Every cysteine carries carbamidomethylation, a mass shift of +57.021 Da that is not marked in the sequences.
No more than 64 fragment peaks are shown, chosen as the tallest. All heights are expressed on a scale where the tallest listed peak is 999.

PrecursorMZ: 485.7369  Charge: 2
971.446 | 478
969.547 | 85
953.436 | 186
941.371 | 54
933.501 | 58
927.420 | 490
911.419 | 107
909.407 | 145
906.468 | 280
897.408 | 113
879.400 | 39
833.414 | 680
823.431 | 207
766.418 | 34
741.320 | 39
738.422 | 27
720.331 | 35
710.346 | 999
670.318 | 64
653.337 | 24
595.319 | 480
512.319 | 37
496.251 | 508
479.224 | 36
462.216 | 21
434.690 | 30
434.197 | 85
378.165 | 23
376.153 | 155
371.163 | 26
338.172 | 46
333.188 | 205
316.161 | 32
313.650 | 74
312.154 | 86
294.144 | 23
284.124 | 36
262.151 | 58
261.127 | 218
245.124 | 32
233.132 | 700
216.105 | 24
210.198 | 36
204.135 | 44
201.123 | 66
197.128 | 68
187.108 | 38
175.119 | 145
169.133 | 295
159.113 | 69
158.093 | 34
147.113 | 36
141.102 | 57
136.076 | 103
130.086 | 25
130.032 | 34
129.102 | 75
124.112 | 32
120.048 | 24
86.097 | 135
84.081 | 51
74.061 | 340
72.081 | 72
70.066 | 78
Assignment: M(+15.99)LDVYASR
Match probability: 99%
PTMs: oxidation on M1
Chemical formula: C41H67N11O14S
Calculated mass: 969.4590 Da
Precursor mass error: +0.3 ppm
Intensity explained: 48%
Cleavages seen: 7 of 7
Order taken from the database: none
Peaks accounted for:
Imm-V	72.081
Imm-L/I	86.097
a1	120.048
Imm-Y	136.076
y1-NH3	158.093
y1	175.119
b2-CH4SO	197.128
a2	233.132
y2-NH3	245.124
b2	261.127
y2	262.151
b3-CH4SO	312.154
y3-NH3	316.161
y3	333.188
b3	376.153
internal DVY	378.165
y4-NH3	479.224
y4	496.251
y5	595.319
y6	710.346
y7	823.431

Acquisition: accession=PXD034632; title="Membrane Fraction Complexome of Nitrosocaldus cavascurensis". The material is from Candidatus Nitrosocaldus cavascurensis. The sample: material: cell membrane fraction; medium: freshwater medium with 1 mM ammonium chloride and 1 mM pyruvate; setting: bioreactor batch culture at 68 °C, pH 7.0; extract: n-dodecyl-beta-D-maltoside solubilized membrane proteins, blue-native PAGE gel bands. Digestion enzyme: trypsin. Spectra from Q Exactive HF. Multiply charged fragments may be listed at their singly charged m/z, since the data were charge-deconvoluted.